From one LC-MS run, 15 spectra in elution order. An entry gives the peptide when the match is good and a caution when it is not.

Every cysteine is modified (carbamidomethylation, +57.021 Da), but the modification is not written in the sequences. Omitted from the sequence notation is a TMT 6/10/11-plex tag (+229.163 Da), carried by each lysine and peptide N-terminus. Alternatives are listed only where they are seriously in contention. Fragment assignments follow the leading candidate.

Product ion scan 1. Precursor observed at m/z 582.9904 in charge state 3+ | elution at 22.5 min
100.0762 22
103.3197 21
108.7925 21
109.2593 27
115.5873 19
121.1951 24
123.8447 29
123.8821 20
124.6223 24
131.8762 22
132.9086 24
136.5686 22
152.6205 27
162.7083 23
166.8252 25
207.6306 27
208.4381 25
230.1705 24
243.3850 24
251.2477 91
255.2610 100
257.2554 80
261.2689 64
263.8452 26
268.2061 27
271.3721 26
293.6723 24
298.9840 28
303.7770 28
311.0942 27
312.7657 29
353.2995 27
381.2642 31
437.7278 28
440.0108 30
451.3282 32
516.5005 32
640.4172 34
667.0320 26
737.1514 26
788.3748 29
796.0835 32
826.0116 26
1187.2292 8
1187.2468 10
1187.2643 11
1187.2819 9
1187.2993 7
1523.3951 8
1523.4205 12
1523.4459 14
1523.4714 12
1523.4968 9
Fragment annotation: none
Possible peptides: no peptide assigned

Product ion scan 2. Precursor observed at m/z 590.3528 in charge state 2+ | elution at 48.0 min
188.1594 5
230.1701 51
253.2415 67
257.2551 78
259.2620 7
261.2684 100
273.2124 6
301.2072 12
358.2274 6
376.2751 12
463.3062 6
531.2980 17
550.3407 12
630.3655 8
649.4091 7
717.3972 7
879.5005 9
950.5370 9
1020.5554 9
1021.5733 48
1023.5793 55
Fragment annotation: 376.28 is y1 | 463.31 is y2 | 550.34 is y3 | 649.41 is y4 | 879.50 is y6 | 301.21 is b1 | 531.30 is b3 | 630.37 is b4 | 717.40 is b5 | 273.21 is a1 | 230.17 is intact tag
Possible peptides:
  ATEVSSK (90%)

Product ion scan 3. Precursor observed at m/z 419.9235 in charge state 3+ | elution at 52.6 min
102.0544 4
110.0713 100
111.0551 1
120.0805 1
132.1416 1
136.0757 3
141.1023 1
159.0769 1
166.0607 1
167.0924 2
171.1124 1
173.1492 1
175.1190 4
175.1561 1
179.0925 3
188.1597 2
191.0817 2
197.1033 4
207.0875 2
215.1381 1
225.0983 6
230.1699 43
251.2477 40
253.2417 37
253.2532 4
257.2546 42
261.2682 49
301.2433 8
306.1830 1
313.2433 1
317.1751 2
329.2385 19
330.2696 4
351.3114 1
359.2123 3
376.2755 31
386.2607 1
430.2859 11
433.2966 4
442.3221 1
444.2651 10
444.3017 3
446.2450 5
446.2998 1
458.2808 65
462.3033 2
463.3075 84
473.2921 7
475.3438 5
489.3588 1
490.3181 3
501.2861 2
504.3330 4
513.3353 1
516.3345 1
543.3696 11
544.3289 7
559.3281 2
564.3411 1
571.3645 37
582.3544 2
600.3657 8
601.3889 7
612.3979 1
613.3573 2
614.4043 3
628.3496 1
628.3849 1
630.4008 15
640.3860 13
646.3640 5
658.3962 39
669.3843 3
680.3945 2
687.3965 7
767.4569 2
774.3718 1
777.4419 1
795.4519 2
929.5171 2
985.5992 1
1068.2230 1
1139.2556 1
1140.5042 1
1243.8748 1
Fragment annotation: 376.28 is y1 | 463.31 is y2 | 600.37 is y3 | 687.40 is y4 | 929.52 is y6 | 329.24 is b1 | 458.28 is b2 | 571.36 is b3 | 658.40 is b4 | 795.45 is b5 | 582.35 is y3-H2O | 669.38 is y4-H2O | 640.39 is b4-H2O | 777.44 is b5-H2O | 301.24 is a1 | 430.29 is a2 | 543.37 is a3 | 630.40 is a4 | 767.46 is a5 | 197.10 is internal SH-CO | 207.09 is internal SH-H2O | 225.10 is internal SH | 102.05 is immonium E | 110.07 is immonium H | 230.17 is intact tag
Possible peptides:
  VELSHSK (95%)

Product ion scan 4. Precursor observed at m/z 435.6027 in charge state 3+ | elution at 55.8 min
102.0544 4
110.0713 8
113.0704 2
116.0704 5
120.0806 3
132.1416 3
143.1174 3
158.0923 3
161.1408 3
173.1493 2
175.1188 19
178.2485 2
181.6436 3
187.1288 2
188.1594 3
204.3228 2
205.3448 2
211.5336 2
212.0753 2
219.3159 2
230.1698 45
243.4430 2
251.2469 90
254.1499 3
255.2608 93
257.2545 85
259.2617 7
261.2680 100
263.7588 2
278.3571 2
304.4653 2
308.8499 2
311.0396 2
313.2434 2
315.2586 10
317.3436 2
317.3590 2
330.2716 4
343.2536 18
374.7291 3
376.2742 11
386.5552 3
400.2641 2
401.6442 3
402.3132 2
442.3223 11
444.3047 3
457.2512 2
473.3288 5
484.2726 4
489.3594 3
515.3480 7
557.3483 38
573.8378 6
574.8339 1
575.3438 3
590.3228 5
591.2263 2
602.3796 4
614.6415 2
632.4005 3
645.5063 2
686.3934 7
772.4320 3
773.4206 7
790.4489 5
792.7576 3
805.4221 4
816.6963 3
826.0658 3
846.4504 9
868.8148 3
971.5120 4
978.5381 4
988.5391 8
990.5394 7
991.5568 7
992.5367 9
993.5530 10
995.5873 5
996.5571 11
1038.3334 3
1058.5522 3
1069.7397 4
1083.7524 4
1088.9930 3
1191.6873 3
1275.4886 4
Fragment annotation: 175.12 is y1 | 374.73 is y4 2+ | 343.25 is b1 | 442.32 is b2 | 557.35 is b3 | 686.39 is b4 | 773.42 is b5 | 158.09 is y1-NH3 | 515.35 is y2-NH3 | 602.38 is y3-NH3 | 846.45 is y5-NH3 | 315.26 is a1 | 102.05 is immonium E | 230.17 is intact tag
Possible peptides:
  LVDESKR (80%)
  other (20%)

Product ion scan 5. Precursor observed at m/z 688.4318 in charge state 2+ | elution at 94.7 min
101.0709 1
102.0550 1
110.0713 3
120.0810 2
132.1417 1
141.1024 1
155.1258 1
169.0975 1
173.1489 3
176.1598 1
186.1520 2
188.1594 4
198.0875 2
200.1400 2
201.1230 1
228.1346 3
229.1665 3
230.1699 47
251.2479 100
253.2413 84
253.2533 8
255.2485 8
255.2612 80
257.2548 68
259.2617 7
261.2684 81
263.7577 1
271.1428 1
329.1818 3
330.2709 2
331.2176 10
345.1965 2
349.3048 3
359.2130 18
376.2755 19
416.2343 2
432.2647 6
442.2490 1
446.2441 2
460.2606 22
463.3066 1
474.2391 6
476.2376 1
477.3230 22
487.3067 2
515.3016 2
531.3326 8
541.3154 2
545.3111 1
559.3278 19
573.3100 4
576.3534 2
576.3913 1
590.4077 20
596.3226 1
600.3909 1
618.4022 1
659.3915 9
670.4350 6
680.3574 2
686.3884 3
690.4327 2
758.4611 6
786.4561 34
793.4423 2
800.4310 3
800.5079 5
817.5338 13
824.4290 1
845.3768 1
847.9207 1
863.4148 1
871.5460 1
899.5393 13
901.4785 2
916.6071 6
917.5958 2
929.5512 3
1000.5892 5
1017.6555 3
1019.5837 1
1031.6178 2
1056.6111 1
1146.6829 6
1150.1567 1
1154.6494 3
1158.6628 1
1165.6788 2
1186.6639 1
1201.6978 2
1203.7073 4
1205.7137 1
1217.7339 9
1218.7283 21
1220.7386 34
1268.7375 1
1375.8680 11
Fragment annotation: 376.28 is y1 | 477.32 is y2 | 590.41 is y3 | 817.53 is y5 | 916.61 is y6 | 1017.66 is y7 | 359.21 is b1 | 460.26 is b2 | 559.33 is b3 | 786.46 is b5 | 899.54 is b6 | 1000.59 is b7 | 800.51 is y5-NH3 | 442.25 is b2-H2O | 541.32 is b3-H2O | 331.22 is a1 | 432.26 is a2 | 531.33 is a3 | 758.46 is a5 | 871.55 is a6 | 329.18 is internal TVQ | 101.07 is immonium Q | 102.06 is immonium E | 230.17 is intact tag
Possible peptides:
  ETVQVITK (70%)
  other (30%)

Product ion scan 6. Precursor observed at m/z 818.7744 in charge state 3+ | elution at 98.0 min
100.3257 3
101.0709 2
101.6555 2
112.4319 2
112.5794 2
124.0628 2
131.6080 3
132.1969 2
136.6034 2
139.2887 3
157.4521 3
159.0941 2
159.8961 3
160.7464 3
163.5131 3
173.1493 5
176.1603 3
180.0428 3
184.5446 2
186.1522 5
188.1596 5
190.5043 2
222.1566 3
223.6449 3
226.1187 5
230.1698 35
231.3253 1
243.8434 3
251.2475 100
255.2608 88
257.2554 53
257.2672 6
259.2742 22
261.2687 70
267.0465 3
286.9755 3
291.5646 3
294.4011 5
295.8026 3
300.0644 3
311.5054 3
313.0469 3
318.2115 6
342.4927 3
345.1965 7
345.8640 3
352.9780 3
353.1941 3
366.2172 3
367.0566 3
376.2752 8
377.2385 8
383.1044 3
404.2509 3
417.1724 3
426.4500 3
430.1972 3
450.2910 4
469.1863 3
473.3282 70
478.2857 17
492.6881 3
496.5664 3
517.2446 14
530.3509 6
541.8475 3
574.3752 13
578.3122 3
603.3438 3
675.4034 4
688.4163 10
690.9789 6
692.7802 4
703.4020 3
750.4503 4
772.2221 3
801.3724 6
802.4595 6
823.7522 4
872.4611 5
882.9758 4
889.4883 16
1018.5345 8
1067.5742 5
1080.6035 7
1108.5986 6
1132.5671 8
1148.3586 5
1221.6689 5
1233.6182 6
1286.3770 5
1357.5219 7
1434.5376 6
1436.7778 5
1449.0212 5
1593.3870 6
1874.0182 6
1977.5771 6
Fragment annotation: 376.28 is y1 | 473.33 is y2 | 574.38 is y3 | 688.42 is y4 | 802.46 is y5 | 889.49 is y6 | 1018.53 is y7 | 1132.57 is y8 | 1233.62 is y9 | 345.20 is b1 | 517.24 is b3 | 1108.60 is b6 | 1436.78 is b9 | 872.46 is y6-NH3 | 1080.60 is a6 | 417.17 is internal SNNT | 230.17 is intact tag
Possible peptides:
  DGDKFSITNESNNTPK (99%)

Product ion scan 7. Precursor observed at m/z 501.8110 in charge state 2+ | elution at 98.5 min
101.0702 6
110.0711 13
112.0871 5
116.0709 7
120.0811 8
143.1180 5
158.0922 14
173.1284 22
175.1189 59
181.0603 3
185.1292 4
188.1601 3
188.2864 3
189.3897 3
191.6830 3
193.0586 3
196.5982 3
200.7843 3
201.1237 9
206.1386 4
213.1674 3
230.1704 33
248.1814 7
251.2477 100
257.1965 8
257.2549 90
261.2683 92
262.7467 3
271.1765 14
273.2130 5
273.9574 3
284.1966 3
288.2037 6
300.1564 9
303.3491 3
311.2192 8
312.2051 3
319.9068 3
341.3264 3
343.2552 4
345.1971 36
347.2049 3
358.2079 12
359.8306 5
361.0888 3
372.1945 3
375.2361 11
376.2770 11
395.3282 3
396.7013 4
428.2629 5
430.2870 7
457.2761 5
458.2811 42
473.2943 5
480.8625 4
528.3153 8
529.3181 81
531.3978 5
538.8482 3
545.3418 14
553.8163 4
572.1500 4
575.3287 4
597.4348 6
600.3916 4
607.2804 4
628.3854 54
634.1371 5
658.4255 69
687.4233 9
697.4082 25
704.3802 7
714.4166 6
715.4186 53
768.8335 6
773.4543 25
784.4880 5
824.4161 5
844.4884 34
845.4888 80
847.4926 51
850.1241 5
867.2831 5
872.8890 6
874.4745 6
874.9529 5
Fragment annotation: 175.12 is y1 | 288.20 is y2 | 375.24 is y3 | 545.34 is y5 | 658.43 is y6 | 345.20 is b1 | 458.28 is b2 | 529.32 is b3 | 628.39 is b4 | 715.42 is b5 | 158.09 is y1-NH3 | 271.18 is y2-NH3 | 358.21 is y3-NH3 | 457.28 is y4-NH3 | 528.32 is y5-NH3 | 697.41 is b5-H2O | 430.29 is a2 | 600.39 is a4 | 687.42 is a5 | 284.20 is internal LAV | 112.09 is immonium R-NH3 | 230.17 is intact tag
Possible peptides:
  DLAVSLR (80%)
  other (20%)

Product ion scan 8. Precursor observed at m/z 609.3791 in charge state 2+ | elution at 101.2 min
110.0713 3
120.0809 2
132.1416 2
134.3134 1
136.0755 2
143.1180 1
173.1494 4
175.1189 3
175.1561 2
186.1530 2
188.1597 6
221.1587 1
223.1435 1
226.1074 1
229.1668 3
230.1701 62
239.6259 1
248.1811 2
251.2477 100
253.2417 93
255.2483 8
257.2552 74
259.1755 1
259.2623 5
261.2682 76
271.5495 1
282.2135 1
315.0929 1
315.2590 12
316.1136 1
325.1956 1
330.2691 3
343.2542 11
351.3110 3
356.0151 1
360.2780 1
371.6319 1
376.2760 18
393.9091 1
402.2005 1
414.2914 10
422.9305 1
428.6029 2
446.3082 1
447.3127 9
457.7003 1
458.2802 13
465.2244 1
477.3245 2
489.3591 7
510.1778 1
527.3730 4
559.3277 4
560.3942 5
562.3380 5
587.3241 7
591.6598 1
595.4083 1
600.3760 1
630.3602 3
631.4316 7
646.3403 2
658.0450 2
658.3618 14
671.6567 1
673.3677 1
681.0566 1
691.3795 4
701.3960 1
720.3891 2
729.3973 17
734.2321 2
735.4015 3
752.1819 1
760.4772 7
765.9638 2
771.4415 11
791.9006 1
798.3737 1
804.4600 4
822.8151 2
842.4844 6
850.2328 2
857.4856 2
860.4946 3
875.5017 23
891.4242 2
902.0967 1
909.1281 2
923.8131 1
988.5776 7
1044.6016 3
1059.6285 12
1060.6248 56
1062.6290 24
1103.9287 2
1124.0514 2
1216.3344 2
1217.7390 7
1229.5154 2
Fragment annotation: 376.28 is y1 | 489.36 is y2 | 560.39 is y3 | 631.43 is y4 | 760.48 is y5 | 875.50 is y6 | 343.25 is b1 | 458.28 is b2 | 587.32 is b3 | 658.36 is b4 | 729.40 is b5 | 842.48 is b6 | 857.49 is y6-H2O | 315.26 is a1 | 559.33 is a3 | 600.38 is precursor-H2O 2+ | 230.17 is intact tag
Possible peptides:
  LDEAAIK (40%)
  IDEAAIK (40%)
  other (20%)
The I/L forms fit the peaks equally well.

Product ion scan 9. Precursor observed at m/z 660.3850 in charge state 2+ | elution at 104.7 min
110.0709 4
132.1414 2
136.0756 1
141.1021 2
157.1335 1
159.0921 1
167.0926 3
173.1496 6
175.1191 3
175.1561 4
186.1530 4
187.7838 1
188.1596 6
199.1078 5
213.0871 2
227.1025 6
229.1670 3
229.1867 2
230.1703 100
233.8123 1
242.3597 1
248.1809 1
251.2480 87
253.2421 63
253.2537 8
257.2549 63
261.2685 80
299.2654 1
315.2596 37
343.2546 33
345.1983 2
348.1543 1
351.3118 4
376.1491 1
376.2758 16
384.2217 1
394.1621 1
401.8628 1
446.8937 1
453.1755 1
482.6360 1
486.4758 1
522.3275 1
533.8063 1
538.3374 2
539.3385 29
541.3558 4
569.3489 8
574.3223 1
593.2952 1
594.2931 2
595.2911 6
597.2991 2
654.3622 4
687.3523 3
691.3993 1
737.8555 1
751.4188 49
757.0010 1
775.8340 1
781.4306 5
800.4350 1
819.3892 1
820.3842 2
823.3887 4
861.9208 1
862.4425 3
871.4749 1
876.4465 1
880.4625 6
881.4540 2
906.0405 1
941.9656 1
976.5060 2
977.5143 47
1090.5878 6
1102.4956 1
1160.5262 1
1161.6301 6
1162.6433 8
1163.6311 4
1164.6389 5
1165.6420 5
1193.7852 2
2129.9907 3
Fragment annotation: 376.28 is y1 | 539.34 is y2 | 654.36 is y3 | 751.42 is y4 | 880.46 is y5 | 977.51 is y6 | 343.25 is b1 | 569.35 is b3 | 781.43 is b5 | 315.26 is a1 | 541.36 is a3 | 376.15 is internal PDY | 136.08 is immonium Y | 230.17 is intact tag
Possible peptides:
  LPEPDYK (90%)

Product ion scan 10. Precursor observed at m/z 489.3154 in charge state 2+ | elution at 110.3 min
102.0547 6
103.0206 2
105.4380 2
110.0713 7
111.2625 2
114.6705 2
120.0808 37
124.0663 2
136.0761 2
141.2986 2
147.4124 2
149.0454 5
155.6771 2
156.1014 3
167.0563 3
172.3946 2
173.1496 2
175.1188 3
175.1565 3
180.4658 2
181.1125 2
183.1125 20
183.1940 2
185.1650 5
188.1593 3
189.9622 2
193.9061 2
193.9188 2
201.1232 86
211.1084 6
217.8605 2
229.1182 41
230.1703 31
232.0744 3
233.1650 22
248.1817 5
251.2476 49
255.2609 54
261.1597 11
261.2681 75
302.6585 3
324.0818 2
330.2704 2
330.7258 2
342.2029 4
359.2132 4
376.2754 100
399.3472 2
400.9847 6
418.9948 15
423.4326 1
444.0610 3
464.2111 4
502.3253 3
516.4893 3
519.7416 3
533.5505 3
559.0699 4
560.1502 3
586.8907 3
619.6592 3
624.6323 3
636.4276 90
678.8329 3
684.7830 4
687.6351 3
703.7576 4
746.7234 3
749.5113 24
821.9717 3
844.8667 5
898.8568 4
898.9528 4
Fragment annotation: none
Possible peptides: no confident match

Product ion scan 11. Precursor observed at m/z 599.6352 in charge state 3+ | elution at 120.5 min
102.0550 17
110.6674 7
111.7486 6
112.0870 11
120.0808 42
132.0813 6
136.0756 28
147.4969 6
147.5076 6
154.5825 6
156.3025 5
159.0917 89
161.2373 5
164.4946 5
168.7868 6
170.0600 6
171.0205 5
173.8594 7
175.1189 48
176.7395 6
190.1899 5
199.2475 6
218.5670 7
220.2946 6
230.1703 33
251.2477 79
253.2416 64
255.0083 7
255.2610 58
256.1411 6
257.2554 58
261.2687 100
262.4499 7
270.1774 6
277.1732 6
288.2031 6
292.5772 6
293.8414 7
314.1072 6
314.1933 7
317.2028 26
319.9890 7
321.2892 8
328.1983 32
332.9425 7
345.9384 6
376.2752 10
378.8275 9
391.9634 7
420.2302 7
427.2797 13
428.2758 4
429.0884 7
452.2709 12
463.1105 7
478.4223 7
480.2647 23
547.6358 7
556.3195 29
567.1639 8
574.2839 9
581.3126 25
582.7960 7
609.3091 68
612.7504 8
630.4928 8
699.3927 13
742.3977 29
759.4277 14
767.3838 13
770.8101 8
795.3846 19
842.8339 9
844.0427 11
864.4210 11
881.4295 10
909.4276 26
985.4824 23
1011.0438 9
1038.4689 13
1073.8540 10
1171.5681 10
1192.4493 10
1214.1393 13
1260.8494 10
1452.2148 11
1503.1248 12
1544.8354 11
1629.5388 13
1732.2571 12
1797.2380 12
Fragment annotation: 175.12 is y1 | 759.43 is y5 | 317.20 is b1 | 480.26 is b2 | 609.31 is b3 | 795.38 is b4 | 909.43 is b5 | 1038.47 is b6 | 314.19 is y2-NH3 | 427.28 is y3-NH3 | 556.32 is y4-NH3 | 742.40 is y5-NH3 | 985.48 is y7-NH3 | 1171.57 is y8-NH3 | 452.27 is a2 | 581.31 is a3 | 881.43 is a5 | 102.06 is immonium E | 112.09 is immonium R-NH3 | 136.08 is immonium Y | 159.09 is immonium W | 230.17 is intact tag
Possible peptides:
  SYEWNEWELRR (95%)

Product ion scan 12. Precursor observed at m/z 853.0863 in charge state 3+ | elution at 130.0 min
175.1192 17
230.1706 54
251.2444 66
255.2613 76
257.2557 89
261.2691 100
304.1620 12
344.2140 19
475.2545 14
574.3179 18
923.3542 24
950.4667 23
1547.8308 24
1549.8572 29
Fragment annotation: 175.12 is y1 | 304.16 is y2 | 923.35 is y7 | 344.21 is b1 | 475.25 is b2 | 574.32 is b3 | 950.47 is b6 | 230.17 is intact tag
Possible peptides:
  NMVNFDLVKDCSNEEER (90%)

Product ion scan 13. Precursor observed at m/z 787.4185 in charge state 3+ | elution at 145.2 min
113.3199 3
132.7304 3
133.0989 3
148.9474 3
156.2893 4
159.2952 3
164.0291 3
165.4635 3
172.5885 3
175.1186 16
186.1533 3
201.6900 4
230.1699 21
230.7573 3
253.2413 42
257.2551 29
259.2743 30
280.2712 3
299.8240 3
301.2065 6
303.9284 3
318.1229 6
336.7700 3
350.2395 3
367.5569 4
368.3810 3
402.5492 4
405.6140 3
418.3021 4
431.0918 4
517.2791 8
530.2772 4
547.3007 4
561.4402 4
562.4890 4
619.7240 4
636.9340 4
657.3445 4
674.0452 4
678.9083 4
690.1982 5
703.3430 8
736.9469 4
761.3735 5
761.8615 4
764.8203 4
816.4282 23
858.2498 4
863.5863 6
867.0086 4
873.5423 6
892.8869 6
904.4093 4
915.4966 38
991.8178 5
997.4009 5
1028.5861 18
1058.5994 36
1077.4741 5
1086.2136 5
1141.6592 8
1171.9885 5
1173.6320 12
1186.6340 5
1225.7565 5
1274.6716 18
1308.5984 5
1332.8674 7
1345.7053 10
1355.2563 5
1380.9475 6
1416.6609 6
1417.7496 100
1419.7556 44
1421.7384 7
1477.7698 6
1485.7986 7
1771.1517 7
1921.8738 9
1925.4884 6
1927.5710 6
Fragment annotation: none
Possible peptides: not identified

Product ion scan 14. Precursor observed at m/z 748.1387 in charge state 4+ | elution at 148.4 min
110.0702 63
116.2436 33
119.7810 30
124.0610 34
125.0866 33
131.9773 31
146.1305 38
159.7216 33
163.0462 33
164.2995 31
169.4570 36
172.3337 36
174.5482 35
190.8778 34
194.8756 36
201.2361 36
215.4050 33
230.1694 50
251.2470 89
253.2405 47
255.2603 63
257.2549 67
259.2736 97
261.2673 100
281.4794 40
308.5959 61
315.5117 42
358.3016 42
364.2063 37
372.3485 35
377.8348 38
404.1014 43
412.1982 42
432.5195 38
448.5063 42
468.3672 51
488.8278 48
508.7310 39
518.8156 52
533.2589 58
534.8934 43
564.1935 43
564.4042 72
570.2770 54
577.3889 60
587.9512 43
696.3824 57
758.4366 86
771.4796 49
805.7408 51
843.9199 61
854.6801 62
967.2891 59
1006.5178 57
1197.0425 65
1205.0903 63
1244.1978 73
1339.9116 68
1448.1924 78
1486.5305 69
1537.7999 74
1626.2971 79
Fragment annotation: none
Possible peptides: none found

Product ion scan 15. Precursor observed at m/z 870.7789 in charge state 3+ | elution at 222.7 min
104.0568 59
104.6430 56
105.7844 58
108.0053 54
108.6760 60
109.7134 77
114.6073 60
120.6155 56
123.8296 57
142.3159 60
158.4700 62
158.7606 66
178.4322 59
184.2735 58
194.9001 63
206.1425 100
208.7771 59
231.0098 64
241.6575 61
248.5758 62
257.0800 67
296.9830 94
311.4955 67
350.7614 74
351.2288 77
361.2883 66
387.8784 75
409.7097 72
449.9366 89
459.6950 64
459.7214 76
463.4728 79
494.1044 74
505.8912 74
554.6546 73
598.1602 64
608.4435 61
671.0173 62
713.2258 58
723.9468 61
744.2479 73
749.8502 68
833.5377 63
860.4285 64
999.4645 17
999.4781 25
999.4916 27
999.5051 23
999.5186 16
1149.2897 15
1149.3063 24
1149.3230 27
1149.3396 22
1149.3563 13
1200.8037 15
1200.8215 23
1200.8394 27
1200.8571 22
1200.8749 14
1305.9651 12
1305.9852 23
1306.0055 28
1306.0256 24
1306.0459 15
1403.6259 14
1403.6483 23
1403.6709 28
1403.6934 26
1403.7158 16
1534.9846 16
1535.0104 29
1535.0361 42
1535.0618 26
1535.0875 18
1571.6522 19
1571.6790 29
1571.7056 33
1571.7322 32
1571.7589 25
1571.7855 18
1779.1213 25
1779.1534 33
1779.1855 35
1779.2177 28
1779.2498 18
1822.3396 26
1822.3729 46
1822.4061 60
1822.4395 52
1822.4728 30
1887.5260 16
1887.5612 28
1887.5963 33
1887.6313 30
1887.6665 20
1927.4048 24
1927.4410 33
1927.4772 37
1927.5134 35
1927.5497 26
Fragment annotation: none
Possible peptides: unidentified

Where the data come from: Sample source (organism): Mytilus galloprovincialis. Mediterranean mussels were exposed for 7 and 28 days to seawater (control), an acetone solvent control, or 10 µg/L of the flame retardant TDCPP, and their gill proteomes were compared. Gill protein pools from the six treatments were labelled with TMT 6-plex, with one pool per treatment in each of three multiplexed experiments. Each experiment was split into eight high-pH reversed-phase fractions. Conditions of this sample: run type: fraction series; material: gills; mixed conditions: control, solvent control (acetone) and TDCPP 10 µg/L at 7 and 28 days; extract: high pH reversed-phase peptide fraction; fraction: fraction 4. Digestion enzyme: trypsin. The mass spectrometer was LTQ Orbitrap Elite.